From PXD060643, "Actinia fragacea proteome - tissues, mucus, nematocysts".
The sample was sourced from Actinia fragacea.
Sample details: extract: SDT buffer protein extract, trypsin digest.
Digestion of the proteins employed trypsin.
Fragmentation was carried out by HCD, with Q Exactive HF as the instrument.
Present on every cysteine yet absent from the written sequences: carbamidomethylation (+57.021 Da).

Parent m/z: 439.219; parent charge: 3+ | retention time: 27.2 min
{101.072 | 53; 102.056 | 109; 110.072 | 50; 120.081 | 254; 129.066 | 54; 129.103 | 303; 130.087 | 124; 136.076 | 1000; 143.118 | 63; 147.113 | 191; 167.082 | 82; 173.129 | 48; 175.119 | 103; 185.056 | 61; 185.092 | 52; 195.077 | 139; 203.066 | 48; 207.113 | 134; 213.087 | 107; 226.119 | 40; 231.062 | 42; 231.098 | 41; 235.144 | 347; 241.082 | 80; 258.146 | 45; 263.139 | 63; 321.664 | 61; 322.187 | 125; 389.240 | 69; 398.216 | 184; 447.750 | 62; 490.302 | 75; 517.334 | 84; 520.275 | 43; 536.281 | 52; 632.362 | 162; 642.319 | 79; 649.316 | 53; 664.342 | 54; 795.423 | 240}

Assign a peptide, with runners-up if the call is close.
EEYVYDKLEK
Posterior probability: 0.99

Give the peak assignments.
102.056 is a1, 129.103 is y1-18, 130.087 is y1-17, 136.076 is imm(Y), 147.113 is y1, 231.098 is a2, 235.144 is internal YV-28, 241.082 is b2-18, 258.146 is y2-18, 263.139 is internal YV, 389.240 is y3, 398.216 is y6^2, 447.750 is y7^2, 517.334 is y4, 520.275 is y8-18^2, 632.362 is y5, 795.423 is y6

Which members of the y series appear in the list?
y1, y3, y4, y5, y6 and y7.

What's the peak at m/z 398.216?
m/z 398.216: y6^2, the last 6 residues (YDKLEK), charge 2+.